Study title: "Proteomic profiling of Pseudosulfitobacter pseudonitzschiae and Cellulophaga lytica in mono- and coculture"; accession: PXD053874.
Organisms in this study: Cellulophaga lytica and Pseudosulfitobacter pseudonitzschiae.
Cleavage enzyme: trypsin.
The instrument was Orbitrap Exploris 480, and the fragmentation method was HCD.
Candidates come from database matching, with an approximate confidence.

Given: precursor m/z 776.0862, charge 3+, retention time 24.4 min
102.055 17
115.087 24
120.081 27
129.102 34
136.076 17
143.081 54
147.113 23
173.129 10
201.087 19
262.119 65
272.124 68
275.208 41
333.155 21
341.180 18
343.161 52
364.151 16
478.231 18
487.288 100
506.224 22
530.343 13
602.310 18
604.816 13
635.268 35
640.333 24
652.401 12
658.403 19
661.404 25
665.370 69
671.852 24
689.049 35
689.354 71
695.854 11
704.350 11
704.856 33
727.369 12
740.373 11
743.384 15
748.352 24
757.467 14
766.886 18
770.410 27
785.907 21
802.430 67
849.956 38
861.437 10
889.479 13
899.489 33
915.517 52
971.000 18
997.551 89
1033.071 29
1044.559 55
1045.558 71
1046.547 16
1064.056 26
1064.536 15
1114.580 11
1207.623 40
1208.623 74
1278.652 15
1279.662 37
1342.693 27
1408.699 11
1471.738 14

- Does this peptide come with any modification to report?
  Negative.

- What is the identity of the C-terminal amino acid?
  Arginine, i.e. R.

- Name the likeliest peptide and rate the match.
    FNAPVVKVEPTEEEVQKQVR, probability 99%

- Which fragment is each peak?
    102.055 E immonium
  120.081 F immonium
  262.119 b2
  333.155 b3
  530.343 y4
  652.401 internal PVVKVE
  658.403 y5
  665.370 y17(3+)
  671.852 y11(2+)
  689.049 y18(3+)
  727.369 y12-H2O(2+)
  757.467 y6
  770.410 parent-NH3(3+)
  785.907 y13(2+)
  849.956 y14(2+)
  899.489 y15(2+)
  997.551 y17(2+)
  1033.071 y18(2+)
  1342.693 y11
  1471.738 y12